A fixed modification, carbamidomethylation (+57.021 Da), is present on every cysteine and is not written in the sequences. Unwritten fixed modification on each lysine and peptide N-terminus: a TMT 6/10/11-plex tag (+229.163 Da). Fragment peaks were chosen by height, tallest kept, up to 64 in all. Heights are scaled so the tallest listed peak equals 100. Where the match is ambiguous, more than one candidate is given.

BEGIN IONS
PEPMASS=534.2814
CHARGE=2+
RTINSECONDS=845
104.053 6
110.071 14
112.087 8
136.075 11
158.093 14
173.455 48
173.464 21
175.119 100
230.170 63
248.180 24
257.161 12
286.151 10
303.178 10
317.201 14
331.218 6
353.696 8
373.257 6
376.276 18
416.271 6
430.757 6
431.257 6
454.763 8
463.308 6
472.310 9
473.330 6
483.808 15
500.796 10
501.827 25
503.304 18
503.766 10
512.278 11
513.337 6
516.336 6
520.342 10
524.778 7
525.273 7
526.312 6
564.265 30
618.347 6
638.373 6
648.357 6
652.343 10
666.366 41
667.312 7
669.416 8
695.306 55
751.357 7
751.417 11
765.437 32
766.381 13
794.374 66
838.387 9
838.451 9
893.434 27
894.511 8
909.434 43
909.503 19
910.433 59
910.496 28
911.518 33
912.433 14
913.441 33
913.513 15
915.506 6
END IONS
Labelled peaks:
ion	m/z
y1 +R	175.119
y3 +VV	373.257
y6 +SCM	751.357
b1 +S	317.201
b3 +SC	564.265
b4 +M	695.306
b5 +V	794.374
b6 +V	893.434
y1-NH3	158.093
y2-NH3	257.161
a4	667.312
a5	766.381
prec-H2O^2	525.273
immonium M	104.053
immonium R-NH3	112.087
tag ion	230.170
Interpretation: SSCMVVR (prob. 95%)
Calculated mass: 1066.5466 Da; Source protein: Bridge-like lipid transfer protein family member 3A (BLTP3A, Q6BDS2); Location: 463-469; Taxon: Homo sapiens; Observed mass: 1066.548 Da

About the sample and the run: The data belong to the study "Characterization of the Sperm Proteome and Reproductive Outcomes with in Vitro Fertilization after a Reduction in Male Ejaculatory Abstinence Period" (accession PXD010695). Organism of origin: Homo sapiens. Recorded for this sample: material: sperm from semen; clinical group: normal. Proteolysis: trypsin. Recorded with HCD fragmentation (instrument: Orbitrap Fusion).